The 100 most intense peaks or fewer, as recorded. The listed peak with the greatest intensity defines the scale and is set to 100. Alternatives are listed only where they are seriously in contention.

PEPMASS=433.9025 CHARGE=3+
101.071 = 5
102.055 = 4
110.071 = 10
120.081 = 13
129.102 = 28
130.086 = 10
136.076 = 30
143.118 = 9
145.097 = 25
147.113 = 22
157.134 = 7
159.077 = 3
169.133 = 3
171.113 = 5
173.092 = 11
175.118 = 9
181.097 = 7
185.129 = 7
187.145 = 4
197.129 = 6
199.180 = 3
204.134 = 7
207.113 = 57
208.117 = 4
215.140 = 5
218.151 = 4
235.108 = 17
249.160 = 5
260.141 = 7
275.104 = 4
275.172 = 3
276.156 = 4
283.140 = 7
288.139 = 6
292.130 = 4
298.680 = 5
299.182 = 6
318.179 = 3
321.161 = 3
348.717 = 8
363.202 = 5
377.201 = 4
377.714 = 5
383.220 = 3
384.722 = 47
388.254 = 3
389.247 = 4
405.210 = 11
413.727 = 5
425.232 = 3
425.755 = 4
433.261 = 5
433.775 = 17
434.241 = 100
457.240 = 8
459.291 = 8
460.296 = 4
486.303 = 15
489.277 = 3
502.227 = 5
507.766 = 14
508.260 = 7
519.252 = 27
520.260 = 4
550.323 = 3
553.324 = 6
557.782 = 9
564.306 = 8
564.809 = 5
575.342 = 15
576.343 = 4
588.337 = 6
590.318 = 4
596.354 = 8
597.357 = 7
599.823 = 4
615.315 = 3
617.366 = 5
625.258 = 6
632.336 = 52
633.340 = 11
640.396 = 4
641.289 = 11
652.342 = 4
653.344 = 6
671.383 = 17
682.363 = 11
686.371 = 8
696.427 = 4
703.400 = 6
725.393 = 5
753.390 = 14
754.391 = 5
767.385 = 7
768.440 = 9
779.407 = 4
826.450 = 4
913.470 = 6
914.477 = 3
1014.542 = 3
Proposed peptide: TALTSTHEALGAK - 99%
Monoisotopic mass: 1298.6830 Da
Precursor mass error: +2.0 ppm
Intensity explained: 23%
Bond coverage: 12 of 12
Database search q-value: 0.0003
Protein match: Aminomethyltransferase (gcvT, F0RH85)
Protein positions: 4-16
Organism: Cellulophaga lytica
Order taken from the database: none
Fragment matches:
mz,ion
129.10,y1-H2O
145.10,a2
147.11,y1
507.77,y10(2+)
405.21,y8-NH3(2+)
173.09,b2
110.07,imm H
130.09,y1-NH3
459.29,y5
564.31,y11(2+)
457.24,y9(2+)
588.34,y6
913.47,y9
363.20,y7(2+)
413.73,y8(2+)
564.81,y11(2+) M+1
725.39,y7
599.82,y12(2+)
460.30,y5 M+1
102.06,imm E
826.45,y8
218.15,y2
914.48,y9 M+1
1014.54,y10
275.17,y3
388.25,y4

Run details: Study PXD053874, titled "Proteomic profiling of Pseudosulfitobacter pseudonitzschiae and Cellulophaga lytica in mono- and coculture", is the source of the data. Species listed for the study: Cellulophaga lytica and Pseudosulfitobacter pseudonitzschiae. Sample conditions: material: cells from agar colonies; medium: RMAR agar (1.2% agar). Digestion protease: trypsin. Acquisition details: instrument Orbitrap Exploris 480, fragmentation HCD.